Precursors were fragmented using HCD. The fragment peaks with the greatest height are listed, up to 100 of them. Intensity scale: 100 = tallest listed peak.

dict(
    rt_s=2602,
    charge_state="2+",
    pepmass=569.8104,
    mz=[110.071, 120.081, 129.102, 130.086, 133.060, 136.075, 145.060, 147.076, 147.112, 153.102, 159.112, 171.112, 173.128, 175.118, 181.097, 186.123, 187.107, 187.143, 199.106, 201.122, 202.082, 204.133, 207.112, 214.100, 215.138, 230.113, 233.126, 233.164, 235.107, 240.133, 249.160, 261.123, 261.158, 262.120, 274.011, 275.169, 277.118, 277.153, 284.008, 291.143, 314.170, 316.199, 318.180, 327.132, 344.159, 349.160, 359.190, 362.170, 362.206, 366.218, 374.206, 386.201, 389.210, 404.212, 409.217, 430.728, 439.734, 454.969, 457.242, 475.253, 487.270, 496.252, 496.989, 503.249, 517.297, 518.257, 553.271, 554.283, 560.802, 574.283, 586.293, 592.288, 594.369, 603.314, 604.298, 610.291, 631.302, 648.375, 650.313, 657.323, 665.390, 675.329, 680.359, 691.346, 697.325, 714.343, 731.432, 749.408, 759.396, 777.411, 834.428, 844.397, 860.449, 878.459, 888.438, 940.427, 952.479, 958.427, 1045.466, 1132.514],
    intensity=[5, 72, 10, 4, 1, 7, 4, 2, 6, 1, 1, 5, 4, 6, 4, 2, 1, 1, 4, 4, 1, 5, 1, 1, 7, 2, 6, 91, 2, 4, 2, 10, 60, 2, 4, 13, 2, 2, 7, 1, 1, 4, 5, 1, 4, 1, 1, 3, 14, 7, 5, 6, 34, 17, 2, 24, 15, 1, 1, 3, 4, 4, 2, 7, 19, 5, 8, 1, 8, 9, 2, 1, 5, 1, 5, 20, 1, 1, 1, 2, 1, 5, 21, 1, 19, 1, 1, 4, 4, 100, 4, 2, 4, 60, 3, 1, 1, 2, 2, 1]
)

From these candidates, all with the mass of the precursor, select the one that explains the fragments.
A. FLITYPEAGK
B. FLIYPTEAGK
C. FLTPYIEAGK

Answer C: FLTPYIEAGK. Number of matched b and y ions: 7 for A, 7 for B and 12 for C.

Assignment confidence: 99%
Fragment ions: 147.112 y1 | 204.133 y2 | 275.169 y3 | 404.212 y4 | 517.297 y5 | 680.359 y6 | 777.411 y7 | 389.210 y7 2+ | 878.459 y8 | 439.734 y8 2+ | 261.158 b2 | 362.206 b3 | 129.102 y1-H2O | 130.086 y1-NH3 | 186.123 y2-H2O | 187.107 y2-NH3 | 386.201 y4-H2O | 759.396 y7-H2O | 860.449 y8-H2O | 430.728 y8-H2O 2+ | 487.270 y9-H2O 2+ | 233.164 a2 | 560.802 prec-H2O 2+ | 171.112 int. TP-CO | 181.097 int. TP-H2O | 187.143 int. LT-CO | 199.106 int. TP | 215.138 int. LT | 233.126 int. PY-CO | 249.160 int. YI-CO | 261.123 int. PY | 277.153 int. YI | 314.170 int. IEA | 344.159 int. TPY-H2O | 362.170 int. TPY | 374.206 int. PYI | 475.253 int. LTPY | 503.249 int. PYIE | 574.283 int. PYIEA | 631.302 int. PYIEAG | 120.081 F immonium | 136.075 Y immonium